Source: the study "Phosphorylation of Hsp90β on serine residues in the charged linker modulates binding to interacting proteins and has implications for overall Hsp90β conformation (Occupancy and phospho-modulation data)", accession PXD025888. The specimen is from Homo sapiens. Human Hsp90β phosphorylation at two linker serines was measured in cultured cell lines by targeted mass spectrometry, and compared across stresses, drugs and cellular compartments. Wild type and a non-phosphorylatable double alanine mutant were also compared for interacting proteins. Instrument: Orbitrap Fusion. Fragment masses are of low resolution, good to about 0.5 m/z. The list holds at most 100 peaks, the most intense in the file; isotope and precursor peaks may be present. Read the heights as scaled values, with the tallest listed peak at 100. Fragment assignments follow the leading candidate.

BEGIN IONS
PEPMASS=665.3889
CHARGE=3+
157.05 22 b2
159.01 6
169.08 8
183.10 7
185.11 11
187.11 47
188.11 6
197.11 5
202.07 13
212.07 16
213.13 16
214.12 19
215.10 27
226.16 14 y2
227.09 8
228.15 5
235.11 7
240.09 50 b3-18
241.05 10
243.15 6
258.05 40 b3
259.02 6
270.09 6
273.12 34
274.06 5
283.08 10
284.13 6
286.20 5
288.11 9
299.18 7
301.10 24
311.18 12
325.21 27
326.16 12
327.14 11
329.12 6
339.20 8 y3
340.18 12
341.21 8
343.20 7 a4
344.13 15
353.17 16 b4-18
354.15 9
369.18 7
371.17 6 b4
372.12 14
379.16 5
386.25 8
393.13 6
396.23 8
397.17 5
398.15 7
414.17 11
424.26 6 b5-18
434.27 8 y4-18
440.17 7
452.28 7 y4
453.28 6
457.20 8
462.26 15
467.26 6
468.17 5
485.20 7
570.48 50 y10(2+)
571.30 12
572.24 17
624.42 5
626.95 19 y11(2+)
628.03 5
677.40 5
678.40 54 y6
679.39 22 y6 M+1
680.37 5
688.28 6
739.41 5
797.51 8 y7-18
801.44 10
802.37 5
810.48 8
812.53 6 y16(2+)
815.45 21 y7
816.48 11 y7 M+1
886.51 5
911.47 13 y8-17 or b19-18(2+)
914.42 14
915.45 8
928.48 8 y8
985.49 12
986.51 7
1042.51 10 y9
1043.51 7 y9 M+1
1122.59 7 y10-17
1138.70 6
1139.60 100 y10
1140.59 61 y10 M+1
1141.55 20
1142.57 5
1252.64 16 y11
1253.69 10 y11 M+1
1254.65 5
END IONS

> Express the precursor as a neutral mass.
1993.145 Da, i.e. (m/z − 1.00728) × 3.

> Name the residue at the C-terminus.
Lysine, written K.

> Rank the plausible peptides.
#1 GVTIASGGVLPNIHPELLAK[+8.0142] (confident, 99%)

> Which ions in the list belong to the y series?
y2, y3, y4, y6, y7, y8, y9, y10, y11 and y16.

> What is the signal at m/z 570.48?
The peak at m/z 570.48 is y10(2+): the last 10 residues (PNIHPELLAK), charge 2+.

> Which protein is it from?
Core histone macro-H2A.1 (MACROH2A1, O75367), residues 97 to 116.

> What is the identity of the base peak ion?
m/z: 1139.60 | Ion: y10 | Description: the last 10 residues (PNIHPELLAK), charge 1+